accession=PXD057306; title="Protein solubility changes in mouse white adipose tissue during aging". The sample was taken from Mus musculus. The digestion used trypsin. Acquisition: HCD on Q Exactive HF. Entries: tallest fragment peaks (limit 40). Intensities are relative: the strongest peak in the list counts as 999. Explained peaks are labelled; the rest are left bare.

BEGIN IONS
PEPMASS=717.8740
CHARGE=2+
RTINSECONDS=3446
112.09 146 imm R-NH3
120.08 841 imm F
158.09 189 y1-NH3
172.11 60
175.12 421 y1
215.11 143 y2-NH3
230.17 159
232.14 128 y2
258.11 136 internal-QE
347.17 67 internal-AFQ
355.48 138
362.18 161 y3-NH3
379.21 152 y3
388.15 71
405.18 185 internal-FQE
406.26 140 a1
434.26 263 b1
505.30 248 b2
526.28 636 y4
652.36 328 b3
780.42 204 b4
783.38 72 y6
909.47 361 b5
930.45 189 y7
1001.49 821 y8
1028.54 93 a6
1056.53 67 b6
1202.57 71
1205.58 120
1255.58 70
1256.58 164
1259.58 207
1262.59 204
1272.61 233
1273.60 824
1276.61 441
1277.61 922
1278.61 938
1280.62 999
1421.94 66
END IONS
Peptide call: [+304.2071]-EAFQEFFGR
Chance of being right: 0.99
Runners-up: none
Mods: a TMTpro tag on the N-terminus
Molecular formula: C61[13C]7H96N14[15N]2O18
Bonds covered: 8 of 8
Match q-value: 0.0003
Precursor neutral mass: 1433.733 Da